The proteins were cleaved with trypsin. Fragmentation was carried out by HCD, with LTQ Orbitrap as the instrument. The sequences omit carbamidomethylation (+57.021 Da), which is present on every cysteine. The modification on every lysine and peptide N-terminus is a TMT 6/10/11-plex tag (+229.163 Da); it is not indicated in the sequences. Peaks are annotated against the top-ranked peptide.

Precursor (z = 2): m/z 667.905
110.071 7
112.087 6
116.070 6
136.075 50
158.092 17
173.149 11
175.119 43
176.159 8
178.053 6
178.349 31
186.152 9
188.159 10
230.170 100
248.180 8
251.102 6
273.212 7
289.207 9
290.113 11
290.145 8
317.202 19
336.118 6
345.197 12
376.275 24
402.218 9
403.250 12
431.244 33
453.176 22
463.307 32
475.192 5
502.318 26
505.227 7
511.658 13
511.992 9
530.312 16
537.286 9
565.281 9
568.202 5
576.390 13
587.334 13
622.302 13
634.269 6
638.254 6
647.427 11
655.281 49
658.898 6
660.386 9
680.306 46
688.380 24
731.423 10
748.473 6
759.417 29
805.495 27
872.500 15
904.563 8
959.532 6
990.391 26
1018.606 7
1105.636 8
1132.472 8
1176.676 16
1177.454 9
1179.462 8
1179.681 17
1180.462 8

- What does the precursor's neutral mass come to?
  The calculation (m/z − 1.00728) × 2 returns 1333.795 Da.

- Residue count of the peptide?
  Residues: 9.

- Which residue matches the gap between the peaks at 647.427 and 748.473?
  The gap comes to 101.046. The residue that fits is threonine (T), residue mass 101.048.

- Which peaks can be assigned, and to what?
  y1 +K (376.28), y2 +S (463.31), y3 +I (576.39), y4 +A (647.43), y5 +T (748.47), y6 +G (805.50), y6^2+ (403.25), y7 +V (904.56), y8 +N (1018.61), b1 +S (317.20), b2 +N (431.24), b3 +V (530.31), b4 +G (587.33), b5 +T (688.38), b6 +A (759.42), b7 +I (872.50), b8 +S (959.53), a1 (289.21), a3 (502.32), a5 (660.39), a6 (731.42), p-H2O^2+ (658.90), cleaved tag (230.17)

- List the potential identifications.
  SNVGTAISK
Est. probability: 0.99
Close rivals: none found